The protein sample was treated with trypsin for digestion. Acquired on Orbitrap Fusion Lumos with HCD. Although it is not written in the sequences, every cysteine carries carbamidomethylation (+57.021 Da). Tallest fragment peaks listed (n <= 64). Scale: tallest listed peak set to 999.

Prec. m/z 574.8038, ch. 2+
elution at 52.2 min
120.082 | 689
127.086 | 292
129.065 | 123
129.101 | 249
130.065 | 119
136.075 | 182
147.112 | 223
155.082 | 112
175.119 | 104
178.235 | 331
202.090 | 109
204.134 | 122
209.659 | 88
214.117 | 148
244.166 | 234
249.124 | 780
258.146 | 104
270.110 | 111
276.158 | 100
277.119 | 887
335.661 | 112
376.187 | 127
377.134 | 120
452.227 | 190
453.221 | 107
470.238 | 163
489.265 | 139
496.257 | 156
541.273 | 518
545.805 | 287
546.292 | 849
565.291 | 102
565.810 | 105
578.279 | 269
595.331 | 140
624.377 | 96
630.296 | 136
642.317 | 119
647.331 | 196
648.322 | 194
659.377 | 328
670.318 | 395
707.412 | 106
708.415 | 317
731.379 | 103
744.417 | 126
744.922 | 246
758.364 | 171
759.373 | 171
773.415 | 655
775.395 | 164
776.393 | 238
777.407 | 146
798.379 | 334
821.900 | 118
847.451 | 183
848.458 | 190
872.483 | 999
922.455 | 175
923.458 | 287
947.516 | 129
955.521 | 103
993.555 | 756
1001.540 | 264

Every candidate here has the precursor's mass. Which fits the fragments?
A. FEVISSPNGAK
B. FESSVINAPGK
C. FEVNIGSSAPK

C - FEVNIGSSAPK. The matched b and y ions number 7 for A, 5 for B and 10 for C.

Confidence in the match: almost certain
Interpreted peaks: 147.11 y(1) +K | 244.17 y(2) +P | 489.27 y(5) +SSA | 546.29 y(6) +G | 659.38 y(7) +I | 773.42 y(8) +N | 872.48 y(9) +V | 1001.54 y(10) +E | 277.12 b(2) +FE | 376.19 b(3) +V | 129.10 y(1)-H2O | 642.32 b(6)-H2O | 249.12 a(2) | 258.15 int(IGS) | 120.08 immonium F